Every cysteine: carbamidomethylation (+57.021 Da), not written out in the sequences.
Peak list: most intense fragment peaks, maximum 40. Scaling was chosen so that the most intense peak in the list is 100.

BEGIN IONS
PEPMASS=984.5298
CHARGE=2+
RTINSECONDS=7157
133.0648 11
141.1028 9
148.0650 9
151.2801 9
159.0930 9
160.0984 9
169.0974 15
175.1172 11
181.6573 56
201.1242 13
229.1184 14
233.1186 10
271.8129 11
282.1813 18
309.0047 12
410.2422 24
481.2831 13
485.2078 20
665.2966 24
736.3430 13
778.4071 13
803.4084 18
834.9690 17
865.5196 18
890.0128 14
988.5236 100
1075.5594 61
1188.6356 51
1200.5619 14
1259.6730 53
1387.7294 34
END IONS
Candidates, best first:
  DLAPALQALSPLLGSW(diox)AGR: 80%
  none of these: 20%
Measured neutral mass: 1967.045 Da
Interpreted peaks:
int(AP-CO) 141.1028
W immonium 159.0930
int(AP) 169.0974
y(1) 175.1172
a(2) 201.1242
b(2) 229.1184
int(LAP) 282.1813
int(PALQ) 410.2422
y(6) 665.2966
y(16)++ 834.9690
y(9) 988.5236
y(10) 1075.5594
y(11) 1188.6356
y(12) 1259.6730
y(13) 1387.7294

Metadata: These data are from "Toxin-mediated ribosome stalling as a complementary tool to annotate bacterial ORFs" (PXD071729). The biological source of the sample is Mycobacterium tuberculosis H37Rv. The protease here was trypsin. Data were collected on Orbitrap Eclipse.